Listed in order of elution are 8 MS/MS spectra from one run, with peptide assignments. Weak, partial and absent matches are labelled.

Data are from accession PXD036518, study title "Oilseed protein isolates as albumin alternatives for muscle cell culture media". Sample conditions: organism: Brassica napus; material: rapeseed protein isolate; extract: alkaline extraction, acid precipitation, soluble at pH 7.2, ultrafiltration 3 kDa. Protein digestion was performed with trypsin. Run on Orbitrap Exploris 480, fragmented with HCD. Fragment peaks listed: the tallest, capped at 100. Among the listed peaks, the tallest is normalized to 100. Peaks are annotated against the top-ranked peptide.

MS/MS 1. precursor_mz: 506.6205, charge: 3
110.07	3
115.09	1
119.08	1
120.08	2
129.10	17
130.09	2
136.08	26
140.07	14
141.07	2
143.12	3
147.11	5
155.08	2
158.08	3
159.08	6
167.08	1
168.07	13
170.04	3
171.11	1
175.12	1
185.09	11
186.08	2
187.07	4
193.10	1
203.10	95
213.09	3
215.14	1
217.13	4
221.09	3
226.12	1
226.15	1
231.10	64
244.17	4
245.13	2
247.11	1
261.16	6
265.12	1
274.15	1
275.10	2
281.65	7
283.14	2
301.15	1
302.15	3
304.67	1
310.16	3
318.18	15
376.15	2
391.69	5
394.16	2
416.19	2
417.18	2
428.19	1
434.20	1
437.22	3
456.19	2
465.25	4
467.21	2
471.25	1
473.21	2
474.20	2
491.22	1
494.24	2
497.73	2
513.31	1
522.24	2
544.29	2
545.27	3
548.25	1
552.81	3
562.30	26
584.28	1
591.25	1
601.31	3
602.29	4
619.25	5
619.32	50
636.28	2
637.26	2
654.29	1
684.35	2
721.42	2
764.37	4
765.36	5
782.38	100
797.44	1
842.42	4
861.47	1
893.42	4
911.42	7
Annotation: 147.11 (y(1) +K), 244.17 (y(2) +P), 684.35 (y(6)), 797.44 (y(7) +I), 552.81 (y(10)++ +PPL), 187.07 (b(2) +DA), 304.67 (b(6)++), 721.42 (b(7) +L), 129.10 (y(1)-H2O), 130.09 (y(1)-NH3), 226.15 (y(2)-H2O), 159.08 (a(2)), 110.07 (imm H)
ID: DAVKPPLITHAMPK
Confidence: 90%
Probable co-eluting peptide: TEYGPFGNK, charge 2, m/z 506.74; its peaks: 231.10 (b(2)), 261.16 (y(2)), 318.18 (y(3)), 394.16 (b(3)), 465.25 (y(4)), 562.30 (y(5)), 619.32 (y(6)), 782.38 (y(7)), 911.42 (y(8))

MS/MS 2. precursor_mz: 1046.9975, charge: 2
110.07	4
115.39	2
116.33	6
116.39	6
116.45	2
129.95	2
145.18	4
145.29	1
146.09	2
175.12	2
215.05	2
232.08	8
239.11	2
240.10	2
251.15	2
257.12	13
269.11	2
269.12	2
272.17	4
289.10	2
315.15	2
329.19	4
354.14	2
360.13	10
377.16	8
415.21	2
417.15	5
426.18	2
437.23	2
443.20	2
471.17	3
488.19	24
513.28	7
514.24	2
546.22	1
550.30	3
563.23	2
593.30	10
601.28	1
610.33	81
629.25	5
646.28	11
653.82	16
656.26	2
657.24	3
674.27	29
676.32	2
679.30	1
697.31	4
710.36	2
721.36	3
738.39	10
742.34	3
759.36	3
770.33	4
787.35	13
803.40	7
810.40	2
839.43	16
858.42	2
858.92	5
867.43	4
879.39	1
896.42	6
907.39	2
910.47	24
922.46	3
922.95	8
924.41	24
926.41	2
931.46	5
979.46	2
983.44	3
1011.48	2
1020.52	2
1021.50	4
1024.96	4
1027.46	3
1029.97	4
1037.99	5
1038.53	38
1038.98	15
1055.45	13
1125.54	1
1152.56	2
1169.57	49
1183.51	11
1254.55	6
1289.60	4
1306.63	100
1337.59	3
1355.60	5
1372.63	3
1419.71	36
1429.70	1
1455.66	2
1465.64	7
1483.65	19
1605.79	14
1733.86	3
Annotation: 175.12 (y(1) +R), 272.17 (y(2) +P), 329.19 (y(3) +G), 513.28 (y(5) +PS), 610.33 (y(6) +P), 738.39 (y(7) +Q), 839.43 (y(8) +T), 910.47 (y(9) +A), 1038.53 (y(10) +Q), 1169.57 (y(11) +M), 1306.63 (y(12) +H), 653.82 (y(12)++), 1419.71 (y(13) +I), 710.36 (y(13)++), 1605.79 (y(14) +W), 803.40 (y(14)++), 1733.86 (y(15) +Q), 867.43 (y(15)++), 931.46 (y(16)++ +Q), 1011.48 (y(17)++ +C[Carbamidomethyl]), 232.08 (b(2) +AC[Carbamidomethyl]), 360.13 (b(3) +Q), 488.19 (b(4) +Q), 674.27 (b(5) +W), 787.35 (b(6) +I), 924.41 (b(7) +H), 1055.45 (b(8) +M), 1183.51 (b(9) +Q), 1254.55 (b(10) +A), 1355.60 (b(11) +T), 1483.65 (b(12) +Q), 742.34 (b(12)++), 593.30 (y(6)-NH3), 721.36 (y(7)-NH3), 1020.52 (y(10)-H2O), 1021.50 (y(10)-NH3), 1152.56 (y(11)-NH3), 1289.60 (y(12)-NH3), 858.42 (y(15)-H2O++), 858.92 (y(15)-NH3++), 922.46 (y(16)-H2O++), 922.95 (y(16)-NH3++), 471.17 (b(4)-NH3), 656.26 (b(5)-H2O), 657.24 (b(5)-NH3), 770.33 (b(6)-NH3), 907.39 (b(7)-NH3), 1337.59 (b(11)-H2O), 1465.64 (b(12)-H2O), 646.28 (a(5)), 759.36 (a(6)), 896.42 (a(7)), 1027.46 (a(8)), 1455.66 (a(12)), 1037.99 (parent-H2O++), 251.15 (int(IH)), 257.12 (int(QQ)), 269.11 (int(HM)), 289.10 (int(C[Carbamidomethyl]Q)), 315.15 (int(QW)), 417.15 (int(C[Carbamidomethyl]QQ)), 437.23 (int(WIH)), 443.20 (int(QQW)), 110.07 (imm H)
ID: AC[Carbamidomethyl]QQWIHMQATQPPSGPR
Confidence: 99%

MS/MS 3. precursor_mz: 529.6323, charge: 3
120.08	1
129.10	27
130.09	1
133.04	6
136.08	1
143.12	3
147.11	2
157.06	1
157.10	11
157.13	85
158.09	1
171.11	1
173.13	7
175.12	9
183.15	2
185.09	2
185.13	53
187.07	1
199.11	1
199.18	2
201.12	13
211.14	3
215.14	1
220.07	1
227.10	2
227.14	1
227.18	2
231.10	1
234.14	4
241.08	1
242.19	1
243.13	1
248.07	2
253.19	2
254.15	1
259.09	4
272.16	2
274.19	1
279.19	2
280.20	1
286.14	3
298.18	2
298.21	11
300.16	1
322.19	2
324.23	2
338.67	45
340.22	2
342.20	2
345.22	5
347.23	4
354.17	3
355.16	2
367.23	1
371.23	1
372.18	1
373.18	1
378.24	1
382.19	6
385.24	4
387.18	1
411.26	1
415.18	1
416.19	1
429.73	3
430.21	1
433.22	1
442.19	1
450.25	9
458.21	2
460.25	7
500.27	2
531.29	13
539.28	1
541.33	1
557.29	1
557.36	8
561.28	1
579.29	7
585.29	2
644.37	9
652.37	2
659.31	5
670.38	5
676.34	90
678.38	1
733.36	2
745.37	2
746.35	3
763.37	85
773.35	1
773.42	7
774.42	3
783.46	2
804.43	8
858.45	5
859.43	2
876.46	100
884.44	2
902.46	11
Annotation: 147.11 (y(1) +K), 234.14 (y(2) +S), 347.23 (y(3) +I), 557.36 (y(5) +PI), 279.19 (y(5)++), 804.43 (y(7) +C[Carbamidomethyl]S), 242.19 (b(2) +LK), 371.23 (b(3) +E), 670.38 (b(6) +LEG), 783.46 (b(7) +I), 129.10 (y(1)-H2O), 130.09 (y(1)-NH3), 298.18 (b(5)-H2O++), 652.37 (b(6)-H2O), 133.04 (imm C(cam))
ID: LKELEGIC[Carbamidomethyl]SPIISK
Confidence: 90%

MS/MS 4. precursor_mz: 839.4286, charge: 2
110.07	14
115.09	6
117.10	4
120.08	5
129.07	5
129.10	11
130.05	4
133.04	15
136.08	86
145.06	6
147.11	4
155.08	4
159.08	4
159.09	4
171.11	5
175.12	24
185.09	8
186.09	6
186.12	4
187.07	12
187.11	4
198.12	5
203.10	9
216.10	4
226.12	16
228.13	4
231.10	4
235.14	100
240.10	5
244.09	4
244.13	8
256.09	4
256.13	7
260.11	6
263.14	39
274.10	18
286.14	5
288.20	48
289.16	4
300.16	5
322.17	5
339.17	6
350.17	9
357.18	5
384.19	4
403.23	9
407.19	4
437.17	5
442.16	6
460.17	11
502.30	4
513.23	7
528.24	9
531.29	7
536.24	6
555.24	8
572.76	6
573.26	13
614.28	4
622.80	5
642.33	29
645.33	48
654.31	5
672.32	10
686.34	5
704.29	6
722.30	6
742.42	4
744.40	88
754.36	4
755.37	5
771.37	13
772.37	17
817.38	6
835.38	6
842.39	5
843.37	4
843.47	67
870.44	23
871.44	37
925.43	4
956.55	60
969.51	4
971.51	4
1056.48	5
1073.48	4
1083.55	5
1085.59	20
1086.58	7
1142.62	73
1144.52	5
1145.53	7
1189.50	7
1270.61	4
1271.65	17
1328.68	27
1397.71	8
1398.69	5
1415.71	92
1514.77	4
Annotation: 175.12 (y(1) +R), 288.20 (y(2) +I), 403.23 (y(3) +D), 531.29 (y(4) +Q), 645.33 (y(5) +N), 744.40 (y(6) +V), 843.47 (y(7) +V), 956.55 (y(8) +L), 1085.59 (y(9) +E), 1142.62 (y(10) +G), 1271.65 (y(11) +E), 1328.68 (y(12) +G), 1415.71 (y(13) +S), 1514.77 (y(14) +V), 263.14 (b(2) +YV), 350.17 (b(3) +S), 407.19 (b(4) +G), 536.24 (b(5) +E), 722.30 (b(7) +GE), 835.38 (b(8) +L), 1397.71 (y(13)-H2O), 1398.69 (y(13)-NH3), 704.29 (b(7)-H2O), 817.38 (b(8)-H2O), 235.14 (a(2)), 145.06 (int(SG)), 159.08 (int(GE-CO)), 187.07 (int(GE)), 187.11 (int(VS)), 216.10 (int(QD-CO)), 226.12 (int(VSG-H2O)), 244.09 (int(QD)), 244.13 (int(VSG)), 256.09 (int(SGE-H2O)), 274.10 (int(SGE)), 300.16 (int(GEL)), 357.18 (int(QDI)), 136.08 (imm Y)
ID: YVSGEGELVVNQDIR
Confidence: 99%

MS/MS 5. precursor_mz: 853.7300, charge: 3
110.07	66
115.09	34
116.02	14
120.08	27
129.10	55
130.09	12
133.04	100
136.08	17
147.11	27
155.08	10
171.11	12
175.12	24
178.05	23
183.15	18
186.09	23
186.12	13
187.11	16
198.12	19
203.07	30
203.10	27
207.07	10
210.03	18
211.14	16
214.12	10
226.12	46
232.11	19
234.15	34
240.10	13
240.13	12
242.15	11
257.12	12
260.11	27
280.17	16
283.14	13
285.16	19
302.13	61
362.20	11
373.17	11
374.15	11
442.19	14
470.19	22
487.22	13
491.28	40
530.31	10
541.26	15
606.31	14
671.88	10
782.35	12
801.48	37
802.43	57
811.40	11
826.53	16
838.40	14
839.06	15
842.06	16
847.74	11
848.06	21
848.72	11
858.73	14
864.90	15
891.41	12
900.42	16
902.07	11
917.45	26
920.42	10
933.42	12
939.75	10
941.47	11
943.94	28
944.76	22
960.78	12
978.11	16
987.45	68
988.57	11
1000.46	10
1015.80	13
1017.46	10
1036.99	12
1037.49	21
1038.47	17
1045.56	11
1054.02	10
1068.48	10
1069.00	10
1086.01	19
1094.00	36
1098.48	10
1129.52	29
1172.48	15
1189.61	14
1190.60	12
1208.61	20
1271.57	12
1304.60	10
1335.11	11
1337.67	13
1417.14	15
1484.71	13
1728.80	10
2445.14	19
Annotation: 147.11 (y(1) +K), 234.15 (y(2) +S), 491.28 (y(5) +GSI), 606.31 (y(6) +D), 802.43 (y(8) +PV), 917.45 (y(9) +D), 1045.56 (y(10) +K), 1208.61 (y(11) +Y), 1337.67 (y(12) +E), 1484.71 (y(13) +F), 1728.80 (y(15) +DE), 864.90 (y(15)++), 900.42 (y(16)++ +A), 943.94 (y(17)++ +S), 987.45 (y(18)++ +S), 1036.99 (y(19)++ +V), 1094.00 (y(20)++ +N), 1129.52 (y(21)++ +A), 203.07 (b(2) +SD), 302.13 (b(3) +V), 373.17 (b(4) +A), 487.22 (b(5) +N), 129.10 (y(1)-H2O), 130.09 (y(1)-NH3), 1190.60 (y(11)-H2O), 891.41 (y(16)-H2O++), 470.19 (b(5)-NH3), 848.06 (parent-NH3+++), 285.16 (int(VAN)), 120.08 (imm F), 136.08 (imm Y), 1037.49 (y(19)++ 13C)
ID: SDVANVSSADEFEYKDPVDGSISK
Confidence: 99%

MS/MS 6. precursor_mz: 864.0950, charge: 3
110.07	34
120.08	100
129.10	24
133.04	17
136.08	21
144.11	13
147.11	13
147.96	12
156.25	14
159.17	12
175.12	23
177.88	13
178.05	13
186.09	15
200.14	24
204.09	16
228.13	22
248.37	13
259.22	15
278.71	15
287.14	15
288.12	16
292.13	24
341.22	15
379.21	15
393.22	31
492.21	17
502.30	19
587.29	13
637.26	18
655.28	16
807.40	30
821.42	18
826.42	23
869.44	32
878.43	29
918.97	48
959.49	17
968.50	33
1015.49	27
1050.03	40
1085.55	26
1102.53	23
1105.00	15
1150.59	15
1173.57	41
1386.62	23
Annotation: 175.12 (y(1) +R), 393.22 (y(3) +AF), 807.40 (y(7)), 878.43 (y(8) +A), 1015.49 (y(9) +H), 1102.53 (y(10) +S), 1173.57 (y(11) +A), 587.29 (y(11)++), 869.44 (y(16)++), 918.97 (y(17)++ +V), 968.50 (y(18)++ +V), 1050.03 (y(19)++ +Y), 1085.55 (y(20)++ +A), 292.13 (b(3) +SGF), 492.21 (b(5) +EA), 655.28 (b(6) +Y), 959.49 (y(18)-H2O++), 637.26 (b(6)-H2O), 200.14 (int(NL-CO)), 228.13 (int(NL)), 341.22 (int(NLL)), 110.07 (imm H), 120.08 (imm F), 136.08 (imm Y)
ID: SGFEAYVVSHNLLASHAEAVDAFR
Confidence: 99%
From protein: thioglucosidase (HID58_002895, A0ABQ8ENK0); Residues: 236-259

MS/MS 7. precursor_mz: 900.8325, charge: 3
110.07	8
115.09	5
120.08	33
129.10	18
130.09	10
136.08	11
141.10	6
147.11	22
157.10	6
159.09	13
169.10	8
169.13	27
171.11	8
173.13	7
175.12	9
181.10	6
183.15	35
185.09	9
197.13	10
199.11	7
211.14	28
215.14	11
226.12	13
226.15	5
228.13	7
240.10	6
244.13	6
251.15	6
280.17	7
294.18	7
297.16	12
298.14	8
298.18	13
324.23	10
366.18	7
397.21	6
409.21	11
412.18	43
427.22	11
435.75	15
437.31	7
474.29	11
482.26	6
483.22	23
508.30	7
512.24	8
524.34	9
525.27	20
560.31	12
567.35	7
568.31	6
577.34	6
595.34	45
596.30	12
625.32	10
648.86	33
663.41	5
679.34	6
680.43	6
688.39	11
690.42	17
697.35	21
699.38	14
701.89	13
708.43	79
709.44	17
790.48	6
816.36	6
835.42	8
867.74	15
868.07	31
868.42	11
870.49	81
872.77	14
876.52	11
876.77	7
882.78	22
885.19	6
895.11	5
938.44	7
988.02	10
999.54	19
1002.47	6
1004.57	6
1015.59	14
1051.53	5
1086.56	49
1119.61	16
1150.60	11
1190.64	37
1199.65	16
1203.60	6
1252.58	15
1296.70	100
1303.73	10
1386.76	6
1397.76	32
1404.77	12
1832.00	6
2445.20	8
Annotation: 147.11 (y(1) +K), 474.29 (y(4) +DLV), 870.49 (y(8)), 435.75 (y(8)++), 999.54 (y(9) +E), 1086.56 (y(10) +S), 1199.65 (y(11) +L), 1296.70 (y(12) +P), 648.86 (y(12)++), 1397.76 (y(13) +T), 699.38 (y(13)++), 185.09 (b(2) +SP), 482.26 (b(5) +SPL), 595.34 (b(6) +L), 708.43 (b(7) +L), 876.52 (b(9) +PA), 1004.57 (b(10) +Q), 1119.61 (b(11) +D), 1190.64 (b(12) +A), 1303.73 (b(13) +I), 1404.77 (b(14) +T), 129.10 (y(1)-H2O), 130.09 (y(1)-NH3), 988.02 (y(19)-H2O++), 577.34 (b(6)-H2O), 690.42 (b(7)-H2O), 1386.76 (b(14)-H2O), 157.10 (a(2)), 244.13 (a(3)), 567.35 (a(6)), 680.43 (a(7)), 141.10 (int(PA-CO)), 169.10 (int(PA)), 171.11 (int(AV)), 181.10 (int(TP-H2O)), 183.15 (int(PL-CO)), 197.13 (int(IT-H2O)), 199.11 (int(TP)), 211.14 (int(PL)), 215.14 (int(IT)), 280.17 (int(SPL-H2O)), 297.16 (int(PAQ)), 298.14 (int(PEA)), 298.18 (int(SPL)), 324.23 (int(PLL)), 397.21 (int(PEAV)), 412.18 (int(PAQD)), 427.22 (int(PLSE)), 437.31 (int(PLLL)), 483.22 (int(PAQDA)), 512.24 (int(PEAVD)), 596.30 (int(PAQDAI)), 625.32 (int(PEAVDL))
ID: SPSPLLLPAQDAITPLSEPEAVDLVK
Confidence: 98%

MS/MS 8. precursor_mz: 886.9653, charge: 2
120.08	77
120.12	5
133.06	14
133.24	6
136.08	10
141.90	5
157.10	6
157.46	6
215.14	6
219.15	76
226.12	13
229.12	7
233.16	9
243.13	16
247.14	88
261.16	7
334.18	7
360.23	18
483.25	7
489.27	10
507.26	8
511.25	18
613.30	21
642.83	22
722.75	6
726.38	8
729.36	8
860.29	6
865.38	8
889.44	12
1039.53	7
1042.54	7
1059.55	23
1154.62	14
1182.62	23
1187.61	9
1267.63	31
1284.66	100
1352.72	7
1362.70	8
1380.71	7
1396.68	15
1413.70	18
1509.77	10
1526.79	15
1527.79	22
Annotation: 642.83 (y(11)++), 1526.79 (y(13) +EI), 247.14 (b(2) +FV), 489.27 (b(4) +EI), 1284.66 (b(11)), 1413.70 (b(12) +E), 1267.63 (y(11)-NH3), 1380.71 (y(12)-NH3), 1509.77 (y(13)-NH3), 219.15 (a(2)), 215.14 (int(IT)), 229.12 (int(VE)), 243.13 (int(EI)), 511.25 (int(LYSF)), 120.08 (imm F), 136.08 (imm Y), 1527.79 (y(13) 13C)
ID: FVEITPSLYSFEKGR
Confidence: 55%
Alternatives: FVIETPSLYSFEKGR (25%)
The peaks leave doubt about the order of one residue pair.